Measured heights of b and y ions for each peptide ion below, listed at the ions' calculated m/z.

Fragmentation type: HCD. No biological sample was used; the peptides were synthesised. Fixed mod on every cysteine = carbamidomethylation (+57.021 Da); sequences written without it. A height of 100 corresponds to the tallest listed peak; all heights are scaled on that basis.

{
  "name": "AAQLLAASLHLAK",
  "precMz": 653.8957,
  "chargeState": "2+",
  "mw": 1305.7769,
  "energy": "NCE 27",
  "mzs": [143.08, 147.11, 218.15, 271.14, 331.23, 384.22, 462.29, 468.29, 497.31, 518.83, 568.35, 581.38, 582.86, 618.38, 639.38, 668.41, 726.41, 739.45, 810.48, 923.57, 976.56, 1036.65, 1089.64, 1164.71],
  "intensities": [9, 15, 10, 85, 9, 54, 2, 15, 31, 4, 17, 8, 21, 6, 6, 25, 3, 49, 100, 64, 4, 29, 6, 2],
  "label": ["b2+", "y1+", "y2+", "b3+", "y3+", "b4+", "y9++", "y4+", "b5+", "y10++", "b6+", "y5+", "y11++", "y12++", "b7+", "y6+", "b8+", "y7+", "y8+", "y9+", "b10+", "y10+", "b11+", "y11+"]
}

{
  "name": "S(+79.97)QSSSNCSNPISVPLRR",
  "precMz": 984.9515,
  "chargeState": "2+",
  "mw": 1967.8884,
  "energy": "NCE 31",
  "mzs": [175.12, 526.32, 541.36, 569.84, 640.43, 649.85, 706.88, 727.46, 750.39, 793.91, 837.42, 901.45, 937.59],
  "intensities": [24, 4, 22, 5, 6, 11, 7, 10, 15, 21, 36, 100, 19],
  "label": ["y1+", "y9++", "y4+", "y10++", "y5+", "y11++", "y12++", "y6+", "y13++", "y14++", "y15++", "y16++", "y8+"]
}

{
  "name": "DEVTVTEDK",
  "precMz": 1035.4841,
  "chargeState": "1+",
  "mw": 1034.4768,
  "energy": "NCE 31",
  "mzs": [245.08, 262.14, 344.15, 391.18, 445.19, 492.23, 544.26, 591.30, 692.35],
  "intensities": [44, 31, 44, 32, 57, 100, 17, 33, 26],
  "label": ["b2+", "y2+", "b3+", "y3+", "b4+", "y4+", "b5+", "y5+", "y6+"]
}

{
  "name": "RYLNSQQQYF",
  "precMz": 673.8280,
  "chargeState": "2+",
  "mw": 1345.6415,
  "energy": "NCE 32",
  "mzs": [166.09, 317.67, 320.17, 329.15, 381.70, 433.26, 445.73, 509.76, 547.30, 591.29, 634.33, 762.39, 890.45, 1018.51, 1181.57],
  "intensities": [40, 9, 7, 52, 7, 22, 15, 14, 42, 12, 24, 67, 59, 100, 9],
  "label": ["y1+", "b5++", "b2+", "y2+", "b6++", "b3+", "b7++", "b8++", "b4+", "b9++", "b5+", "b6+", "b7+", "b8+", "b9+"]
}

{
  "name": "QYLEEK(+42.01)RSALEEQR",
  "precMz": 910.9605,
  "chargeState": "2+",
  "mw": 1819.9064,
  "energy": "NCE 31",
  "mzs": [175.12, 292.13, 303.18, 405.21, 432.22, 561.26, 579.81, 644.34, 674.35, 745.38, 832.42, 833.40, 846.93, 1260.66, 1389.70, 1518.74, 1646.80],
  "intensities": [42, 20, 100, 16, 38, 16, 65, 47, 6, 7, 35, 6, 6, 9, 28, 42, 8],
  "label": ["y1+", "b2+", "y2+", "b3+", "y3+", "y4+", "y9++", "y10++", "y5+", "y6+", "y7+", "b6+", "y13++", "b10+", "b11+", "b12+", "b13+"]
}

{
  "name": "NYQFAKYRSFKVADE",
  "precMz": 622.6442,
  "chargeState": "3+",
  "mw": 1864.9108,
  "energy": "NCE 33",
  "mzs": [148.06, 263.09, 278.11, 334.12, 406.17, 433.19, 476.25, 557.78, 561.29, 621.83, 657.35, 717.37, 730.88, 766.90, 794.91, 802.42, 876.44, 951.49, 1114.55, 1242.65, 1313.68],
  "intensities": [83, 62, 31, 8, 26, 9, 3, 16, 8, 16, 54, 7, 100, 6, 73, 10, 12, 5, 8, 5, 6],
  "label": ["y1+", "y2+", "b2+", "y3+", "b3+", "y4+", "y8++", "y9++", "y5+", "y10++", "y11++", "b11++", "y12++", "b12++", "y13++", "b13++", "y14++", "y8+", "y9+", "y10+", "y11+"]
}